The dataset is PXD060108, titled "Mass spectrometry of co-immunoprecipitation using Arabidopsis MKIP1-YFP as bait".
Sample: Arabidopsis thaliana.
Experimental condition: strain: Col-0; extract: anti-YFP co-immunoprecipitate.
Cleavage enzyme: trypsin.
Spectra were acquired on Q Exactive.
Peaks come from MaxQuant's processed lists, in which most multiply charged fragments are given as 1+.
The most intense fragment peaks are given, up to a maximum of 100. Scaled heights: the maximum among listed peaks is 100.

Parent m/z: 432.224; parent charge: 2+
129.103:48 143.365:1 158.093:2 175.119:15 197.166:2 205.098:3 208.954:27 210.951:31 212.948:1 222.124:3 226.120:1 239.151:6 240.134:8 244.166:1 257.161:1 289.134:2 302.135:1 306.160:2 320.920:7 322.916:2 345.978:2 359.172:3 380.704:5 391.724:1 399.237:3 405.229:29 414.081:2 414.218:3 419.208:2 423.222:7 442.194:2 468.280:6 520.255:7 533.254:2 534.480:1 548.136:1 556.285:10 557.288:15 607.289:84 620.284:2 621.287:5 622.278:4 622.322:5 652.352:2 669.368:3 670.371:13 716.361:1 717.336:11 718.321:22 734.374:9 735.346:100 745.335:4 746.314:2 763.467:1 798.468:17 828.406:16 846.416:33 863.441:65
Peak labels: y1 +R = 175.119 | y2 +M = 306.160 | y3 +V = 405.229 | y4 +D = 520.255 | y5 +S = 607.289 | y6 +Q = 735.346 | b2 +KQ = 257.161 | y1-NH3 = 158.093 | y2-NH3 = 289.134 | y6-H2O = 717.336 | y6-NH3 = 718.321 | y6-H2O++ = 359.172 | b2-H2O = 239.151 | b2-NH3 = 240.134 | b4-NH3 = 442.194 | p-H2O++ = 423.222 | p = 863.441 | internal SDV = 302.135
Top candidate: KQSDVMR, probability 0.99
Mods: none; Monoisotopic mass: 862.4331 Da; Bond coverage: 6 of 6; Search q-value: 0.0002; Measured neutral mass: 862.433 Da